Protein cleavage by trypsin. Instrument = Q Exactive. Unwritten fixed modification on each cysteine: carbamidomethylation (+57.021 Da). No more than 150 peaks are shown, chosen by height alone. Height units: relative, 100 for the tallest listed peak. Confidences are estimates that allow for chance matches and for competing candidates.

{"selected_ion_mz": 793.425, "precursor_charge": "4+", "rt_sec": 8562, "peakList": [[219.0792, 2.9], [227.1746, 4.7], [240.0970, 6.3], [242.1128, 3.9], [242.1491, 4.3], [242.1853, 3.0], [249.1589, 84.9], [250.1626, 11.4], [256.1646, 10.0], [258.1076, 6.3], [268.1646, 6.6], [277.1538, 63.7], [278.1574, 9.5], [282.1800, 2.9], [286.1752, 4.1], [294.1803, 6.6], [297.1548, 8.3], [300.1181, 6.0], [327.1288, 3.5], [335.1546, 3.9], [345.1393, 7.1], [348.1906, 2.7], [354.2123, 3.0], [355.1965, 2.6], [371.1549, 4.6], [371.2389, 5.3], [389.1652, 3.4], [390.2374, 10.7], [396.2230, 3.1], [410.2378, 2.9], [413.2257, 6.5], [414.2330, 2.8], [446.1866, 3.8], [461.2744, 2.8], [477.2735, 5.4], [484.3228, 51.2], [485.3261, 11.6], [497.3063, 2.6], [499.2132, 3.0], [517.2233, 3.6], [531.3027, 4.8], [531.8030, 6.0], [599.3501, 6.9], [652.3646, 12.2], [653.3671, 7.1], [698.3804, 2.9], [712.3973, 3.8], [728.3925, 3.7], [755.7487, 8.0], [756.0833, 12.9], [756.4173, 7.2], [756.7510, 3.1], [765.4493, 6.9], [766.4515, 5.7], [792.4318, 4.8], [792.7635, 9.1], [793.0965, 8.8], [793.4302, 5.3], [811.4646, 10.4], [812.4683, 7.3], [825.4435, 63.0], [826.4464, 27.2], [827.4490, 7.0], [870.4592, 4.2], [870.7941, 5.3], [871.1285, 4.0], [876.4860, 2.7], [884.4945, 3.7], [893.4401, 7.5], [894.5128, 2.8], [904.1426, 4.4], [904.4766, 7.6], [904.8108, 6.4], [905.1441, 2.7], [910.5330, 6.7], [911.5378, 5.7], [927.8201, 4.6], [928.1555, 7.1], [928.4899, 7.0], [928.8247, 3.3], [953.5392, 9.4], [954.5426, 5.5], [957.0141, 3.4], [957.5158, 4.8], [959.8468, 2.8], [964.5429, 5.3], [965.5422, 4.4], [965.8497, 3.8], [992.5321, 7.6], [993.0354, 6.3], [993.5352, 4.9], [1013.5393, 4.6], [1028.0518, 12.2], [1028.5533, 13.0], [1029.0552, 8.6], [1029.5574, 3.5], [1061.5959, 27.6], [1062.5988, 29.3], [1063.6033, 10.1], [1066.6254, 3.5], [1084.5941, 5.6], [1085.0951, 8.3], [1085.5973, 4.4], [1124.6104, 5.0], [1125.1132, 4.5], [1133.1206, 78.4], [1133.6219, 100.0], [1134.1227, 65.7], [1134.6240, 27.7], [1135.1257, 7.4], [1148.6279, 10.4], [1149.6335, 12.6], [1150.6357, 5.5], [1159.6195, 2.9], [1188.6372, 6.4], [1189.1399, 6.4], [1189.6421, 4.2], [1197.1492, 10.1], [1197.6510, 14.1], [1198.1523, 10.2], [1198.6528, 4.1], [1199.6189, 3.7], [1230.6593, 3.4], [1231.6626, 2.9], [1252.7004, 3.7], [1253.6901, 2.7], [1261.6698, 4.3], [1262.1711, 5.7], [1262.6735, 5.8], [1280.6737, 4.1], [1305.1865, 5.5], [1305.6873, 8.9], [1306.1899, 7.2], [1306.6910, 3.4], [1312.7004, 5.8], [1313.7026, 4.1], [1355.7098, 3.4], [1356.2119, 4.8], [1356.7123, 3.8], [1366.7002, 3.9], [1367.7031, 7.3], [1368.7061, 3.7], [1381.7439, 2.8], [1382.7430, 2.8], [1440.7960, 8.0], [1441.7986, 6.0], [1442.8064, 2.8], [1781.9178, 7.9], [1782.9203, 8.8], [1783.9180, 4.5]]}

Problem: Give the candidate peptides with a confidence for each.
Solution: YLIATSEQPIAAFLRDEWLKPEDLPVR (prob. 0.99)

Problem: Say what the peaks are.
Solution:
mz,ion
227.1746,LI internal
240.0970,EQ-H2O internal
242.1853,LK internal
249.1589,a2+
250.1626,a2+ 13C
258.1076,EQ internal
268.1646,IAT-H2O internal
277.1538,b2+
278.1574,b2+ 13C
282.1800,PIA internal
286.1752,IAT internal
327.1288,SEQ-H2O internal
345.1393,SEQ internal
354.2123,y3-NH3+
355.1965,KPE internal
371.2389,y3+
389.1652,ATSE internal
390.2374,b3+
410.2378,QPIA internal
413.2257,y7++
446.1866,TSEQ internal
461.2744,b4+
477.2735,y8++
484.3228,y4+
485.3261,y4+ 13C
599.3501,y5+
728.3925,y6+
755.7487,y19+++
756.0833,y19+++ 13C
756.4173,y19+++ 13C2
756.7510,y19+++ 13C3
793.4302,precursor++++
825.4435,y7+
826.4464,y7+ 13C
827.4490,y7+ 13C2
870.4592,y22+++
870.7941,y22+++ 13C
871.1285,y22+++ 13C2
904.1426,y23+++
904.4766,y23+++ 13C
904.8108,y23+++ 13C2
905.1441,y23+++ 13C3
927.8201,y24+++
928.1555,y24+++ 13C
928.4899,y24+++ 13C2
928.8247,y24+++ 13C3
953.5392,y8+
954.5426,y8+ 13C
957.0141,y15++
957.5158,y15++ 13C
992.5321,y16++
993.0354,y16++ 13C
993.5352,y16++ 13C2
1028.0518,y17++
1028.5533,y17++ 13C
1029.0552,y17++ 13C2
1029.5574,y17++ 13C3
1066.6254,y9+
1084.5941,y18++
1085.0951,y18++ 13C
1085.5973,y18++ 13C2
1124.6104,y19-NH3++
1125.1132,y19-NH3++ 13C
1133.1206,y19++
1133.6219,y19++ 13C
1134.1227,y19++ 13C2
1134.6240,y19++ 13C3
1188.6372,y20-NH3++
1189.1399,y20-NH3++ 13C
1189.6421,y20-NH3++ 13C2
1197.1492,y20++
1197.6510,y20++ 13C
1198.1523,y20++ 13C2
1198.6528,y20++ 13C3
1252.7004,y10+
1261.6698,y21++
1262.1711,y21++ 13C
1262.6735,y21++ 13C2
1305.1865,y22++
1305.6873,y22++ 13C
1306.1899,y22++ 13C2
1306.6910,y22++ 13C3
1355.7098,y23++
1356.2119,y23++ 13C
1356.7123,y23++ 13C2
1381.7439,y11+
1382.7430,y11+ 13C
Apparently also in the isolation window: IAALQSAGVVVSMSPAQLGSTIFK/3 at m/z 792.44, with b3+ 256.1646, y2+ 294.1803, b5+ 497.3063, y6+ 652.3646, b8+ 712.3973, y7+ 765.4493, b9+ 811.4646, b10+ 910.5330, y9+ 964.5429, y10+ 1061.5959, y11+ 1148.6279, y13+ 1366.7002